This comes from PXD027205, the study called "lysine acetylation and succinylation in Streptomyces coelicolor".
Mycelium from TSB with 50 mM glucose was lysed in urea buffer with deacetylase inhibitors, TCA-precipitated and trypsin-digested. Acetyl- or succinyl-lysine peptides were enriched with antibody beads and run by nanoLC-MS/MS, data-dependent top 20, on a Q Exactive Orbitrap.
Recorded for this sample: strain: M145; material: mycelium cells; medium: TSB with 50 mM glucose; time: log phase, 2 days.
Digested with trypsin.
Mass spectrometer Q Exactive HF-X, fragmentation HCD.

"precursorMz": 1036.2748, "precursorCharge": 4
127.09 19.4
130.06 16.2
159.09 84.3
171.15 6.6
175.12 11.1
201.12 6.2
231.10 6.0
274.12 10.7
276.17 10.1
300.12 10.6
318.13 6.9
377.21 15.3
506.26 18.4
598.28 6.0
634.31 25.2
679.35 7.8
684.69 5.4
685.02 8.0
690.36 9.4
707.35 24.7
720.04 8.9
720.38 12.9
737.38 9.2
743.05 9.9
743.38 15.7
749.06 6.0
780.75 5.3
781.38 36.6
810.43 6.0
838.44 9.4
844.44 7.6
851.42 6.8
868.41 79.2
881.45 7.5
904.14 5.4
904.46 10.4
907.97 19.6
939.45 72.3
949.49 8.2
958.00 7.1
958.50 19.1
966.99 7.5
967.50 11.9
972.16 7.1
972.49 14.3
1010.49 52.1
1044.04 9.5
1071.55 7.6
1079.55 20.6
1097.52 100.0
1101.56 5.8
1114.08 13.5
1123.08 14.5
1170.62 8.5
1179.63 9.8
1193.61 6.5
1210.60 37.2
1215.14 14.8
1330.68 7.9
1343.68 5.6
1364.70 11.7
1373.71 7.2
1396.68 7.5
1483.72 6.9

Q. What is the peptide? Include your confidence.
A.
* VVQEGGHPASGRPQLMGITK[Carbamyl]ASLATESWLSAASFQETTR, high, 90%

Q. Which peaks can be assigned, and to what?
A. W immonium 159.09, a2 171.15, y1 175.12, int SL 201.12, int TE 231.10, int SW 274.12, y2 276.17, int TES-H2O 300.12, int TES 318.13, y3 377.21, y4 506.26, y5 634.31, a7 679.35, b7 707.35, b21^3+ 720.04, b21^3+ isotope 720.38, b22^3+ 749.06, y6 781.38, b24^3+ 810.43, y7 868.41, b18^2+ 907.97, y8 939.45, b19-H2O^2+ 949.49, b19^2+ 958.50, y9 1010.49, b20^2+ 1044.04, y10 1097.52, b22-H2O^2+ 1114.08, b22^2+ 1123.08, b23-H2O^2+ 1170.62, b23^2+ 1179.63, y11 1210.60, b24^2+ 1215.14, b27-H2O^2+ 1364.70, b27^2+ 1373.71, y12 1396.68, y13 1483.72

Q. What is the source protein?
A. DNA-directed RNA polymerase subunit beta' (rpoC, Q8CJT1), residues 1176 to 1214.